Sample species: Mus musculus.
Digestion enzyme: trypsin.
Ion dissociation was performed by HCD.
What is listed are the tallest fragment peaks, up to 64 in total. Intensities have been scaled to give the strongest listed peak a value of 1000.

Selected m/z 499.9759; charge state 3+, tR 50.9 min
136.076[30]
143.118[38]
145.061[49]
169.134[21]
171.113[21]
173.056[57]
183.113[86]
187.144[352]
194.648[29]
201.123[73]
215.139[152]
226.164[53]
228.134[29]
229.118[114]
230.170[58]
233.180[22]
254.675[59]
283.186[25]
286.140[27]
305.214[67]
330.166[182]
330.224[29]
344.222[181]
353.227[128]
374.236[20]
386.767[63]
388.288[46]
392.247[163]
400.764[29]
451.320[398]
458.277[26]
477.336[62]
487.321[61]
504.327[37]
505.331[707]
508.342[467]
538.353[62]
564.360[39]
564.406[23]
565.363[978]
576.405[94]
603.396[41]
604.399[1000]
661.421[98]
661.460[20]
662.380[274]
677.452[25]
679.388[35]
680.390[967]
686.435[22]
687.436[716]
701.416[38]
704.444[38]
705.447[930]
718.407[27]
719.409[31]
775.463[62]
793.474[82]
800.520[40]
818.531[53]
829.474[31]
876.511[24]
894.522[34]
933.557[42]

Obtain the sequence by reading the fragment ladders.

Precursor m/z 499.9759, charge 3+, neutral mass 1496.906 Da.

The y-ion series, read from the C-terminus, with a start of 19.018 (water plus a proton):
y1 451.320: +432.302 = K(+304.21)
y2 508.342: +57.022 = G
y3 565.363: +57.021 = G
y4 680.390: +115.027 = D
y5 793.474: +113.084 = L/I
y6 894.522: +101.048 = T
Gap from the last y ion to MH+: 603.39 = an unassigned stretch

b series, N-terminal residue first, counted from a proton (1.007):
b1 392.247: +391.240 = S with the terminal +304.21
b2 505.331: +113.084 = L/I
b3 604.399: +99.068 = V
b4 705.447: +101.048 = T
b5 818.531: +113.084 = L/I
b6 933.557: +115.026 = D
Beyond the last b ion, up to the whole peptide (MH+, less water): 546.35 = possibly K(+304.21) + N

Spectrum assigned to [TMTpro]-SLVTLDGGK[TMTpro] (calc. 1496.906 Da). The ladders do not distinguish L from I.

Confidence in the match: confident
Fragment annotation: internal-DG-CO at 145.06, internal-DG at 173.06, internal-VT-H2O at 183.11, internal-TL-CO at 187.14, internal-VT at 201.12, internal-TL at 215.14, y1 2+ at 226.16, internal-LD at 229.12, y2 2+ at 254.68, y3 2+ at 283.19, internal-LDG at 286.14, whole tag at 305.21, internal-TLD at 330.17, b1 at 392.25, y1 at 451.32, a2 at 477.34, b2-H2O at 487.32, b2 at 505.33, y2 at 508.34, y3 at 565.36, a3 at 576.41, b3 at 604.40, y4-H2O at 662.38, a4 at 677.45, y4 at 680.39, b4-H2O at 687.44, b4 at 705.45, y5-H2O at 775.46, y5 at 793.47, b5-H2O at 800.52, b5 at 818.53, y6-H2O at 876.51, y6 at 894.52, b6 at 933.56